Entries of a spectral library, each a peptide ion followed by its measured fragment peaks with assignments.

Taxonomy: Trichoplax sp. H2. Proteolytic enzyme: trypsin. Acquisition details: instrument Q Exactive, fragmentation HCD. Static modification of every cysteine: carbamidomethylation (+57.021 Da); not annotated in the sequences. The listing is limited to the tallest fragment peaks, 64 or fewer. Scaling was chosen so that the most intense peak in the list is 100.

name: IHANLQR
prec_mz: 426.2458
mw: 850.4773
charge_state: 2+
mz_array: [60.0452, 66.8161, 70.0657, 72.0814, 74.0607, 83.0609, 84.0449, 84.0811, 86.0969, 96.7550, 102.0553, 110.0715, 110.0791, 112.0873, 115.0870, 120.0808, 129.1021, 136.0759, 138.0660, 147.1130, 158.0929, 166.0610, 166.0750, 175.1189, 178.1337, 181.0592, 181.1082, 186.0876, 209.1029, 223.1554, 234.1234, 251.1499, 286.1508, 322.1876, 360.6971, 361.6928, 369.6549, 369.7034, 374.6951, 394.2138, 408.7295, 416.2639, 417.2429, 530.3055, 601.3412]
intensity_array: [1, 1, 6, 2, 6, 1, 2, 7, 29, 3, 1, 47, 2, 3, 1, 3, 10, 5, 4, 2, 3, 41, 1, 15, 5, 1, 5, 1, 10, 13, 18, 40, 1, 4, 4, 1, 2, 100, 1, 2, 6, 3, 1, 14, 33]
ann: [null, null, null, null, null, null, "imm. Q-NH3", null, "imm. L/I", null, null, "imm. H", null, "imm. R-NH3", null, null, null, null, null, null, "y1-NH3", null, null, "y1", null, null, "internal HA-CO", "internal AN", "internal HA", "a2", null, "b2", "y2-NH3", "b3", null, null, null, "y6++", null, null, null, "y3", "precursor-H2O++", "y4", "y5"]
Certainty: confident